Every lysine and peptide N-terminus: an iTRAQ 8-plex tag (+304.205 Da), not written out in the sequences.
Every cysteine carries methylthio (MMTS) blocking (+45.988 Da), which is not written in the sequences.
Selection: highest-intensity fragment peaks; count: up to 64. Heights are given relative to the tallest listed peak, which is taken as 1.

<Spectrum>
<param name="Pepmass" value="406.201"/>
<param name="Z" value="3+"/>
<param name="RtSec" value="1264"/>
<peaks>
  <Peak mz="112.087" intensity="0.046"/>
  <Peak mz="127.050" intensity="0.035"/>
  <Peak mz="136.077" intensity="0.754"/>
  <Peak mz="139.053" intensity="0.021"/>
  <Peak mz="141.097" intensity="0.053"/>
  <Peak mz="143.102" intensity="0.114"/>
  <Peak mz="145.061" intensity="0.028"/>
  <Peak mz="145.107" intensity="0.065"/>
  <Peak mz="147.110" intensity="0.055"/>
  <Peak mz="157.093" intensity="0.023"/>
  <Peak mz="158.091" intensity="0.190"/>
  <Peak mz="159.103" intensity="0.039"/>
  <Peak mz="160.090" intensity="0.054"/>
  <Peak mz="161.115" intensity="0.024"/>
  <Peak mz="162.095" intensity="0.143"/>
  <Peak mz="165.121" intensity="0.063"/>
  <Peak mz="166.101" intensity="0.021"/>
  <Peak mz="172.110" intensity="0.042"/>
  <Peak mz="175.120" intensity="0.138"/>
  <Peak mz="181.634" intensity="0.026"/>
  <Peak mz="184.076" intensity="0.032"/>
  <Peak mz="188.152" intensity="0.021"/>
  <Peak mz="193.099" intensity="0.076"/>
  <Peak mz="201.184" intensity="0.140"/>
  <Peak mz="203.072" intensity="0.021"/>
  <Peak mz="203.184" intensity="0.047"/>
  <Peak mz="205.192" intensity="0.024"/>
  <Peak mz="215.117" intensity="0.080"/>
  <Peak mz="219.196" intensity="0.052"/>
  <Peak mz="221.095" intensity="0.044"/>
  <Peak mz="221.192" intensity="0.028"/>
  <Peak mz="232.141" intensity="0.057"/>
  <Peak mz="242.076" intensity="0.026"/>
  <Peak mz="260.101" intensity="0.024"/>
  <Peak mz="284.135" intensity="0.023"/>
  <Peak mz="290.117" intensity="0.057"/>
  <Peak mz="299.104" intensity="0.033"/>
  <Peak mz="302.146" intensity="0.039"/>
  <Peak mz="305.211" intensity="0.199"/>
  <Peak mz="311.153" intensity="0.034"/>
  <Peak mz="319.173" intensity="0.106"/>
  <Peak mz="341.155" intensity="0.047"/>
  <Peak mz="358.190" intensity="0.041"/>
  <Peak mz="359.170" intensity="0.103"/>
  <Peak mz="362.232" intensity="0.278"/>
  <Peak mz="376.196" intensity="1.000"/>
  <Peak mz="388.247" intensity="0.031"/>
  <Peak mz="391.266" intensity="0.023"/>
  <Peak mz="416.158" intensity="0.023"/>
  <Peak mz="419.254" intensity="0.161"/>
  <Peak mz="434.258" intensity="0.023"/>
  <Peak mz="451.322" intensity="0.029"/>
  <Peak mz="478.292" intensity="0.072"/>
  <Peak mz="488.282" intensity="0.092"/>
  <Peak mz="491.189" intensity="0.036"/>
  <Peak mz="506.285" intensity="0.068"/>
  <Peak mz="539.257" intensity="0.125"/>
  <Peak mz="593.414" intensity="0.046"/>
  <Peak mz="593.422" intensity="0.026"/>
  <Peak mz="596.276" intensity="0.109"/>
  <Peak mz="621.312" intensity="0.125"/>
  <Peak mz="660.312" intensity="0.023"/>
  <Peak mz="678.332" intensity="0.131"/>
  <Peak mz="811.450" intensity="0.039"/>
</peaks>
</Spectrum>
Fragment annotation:
  112.087 Imm-R-NH3
  127.050 GS-H2O internal
  136.077 Imm-Y
  145.061 GS internal
  158.091 y1-NH3
  160.090 y3(2+)
  175.120 y1
  215.117 y2-NH3
  232.141 y2
  302.146 y3-NH3
  305.211 whole tag
  319.173 y3
  358.190 y4-H2O
  359.170 y4-NH3
  362.232 b1
  376.196 y4
  391.266 a2
  419.254 b2
  478.292 a3
  488.282 b3-H2O
  506.285 b3
  539.257 y5
  596.276 y6
  621.312 b4
  660.312 b5-H2O
  678.332 b5
Peptide: GGSDGYGSGR - very strong
Calculated mass: 1215.5787 Da
Backbone bonds with an ion: 9 of 9
Protein match: Heterogeneous nuclear ribonucleoproteins A2/B1 (HNRNPA2B1, P22626)
Location: 229-238
Neutral mass: 1215.581 Da

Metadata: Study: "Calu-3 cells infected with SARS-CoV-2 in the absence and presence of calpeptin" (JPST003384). Sample from Homo sapiens. Sample details: strain: Calu-3; material: cells. The digestion used trypsin. The mass spectrometer was TripleTOF 5600.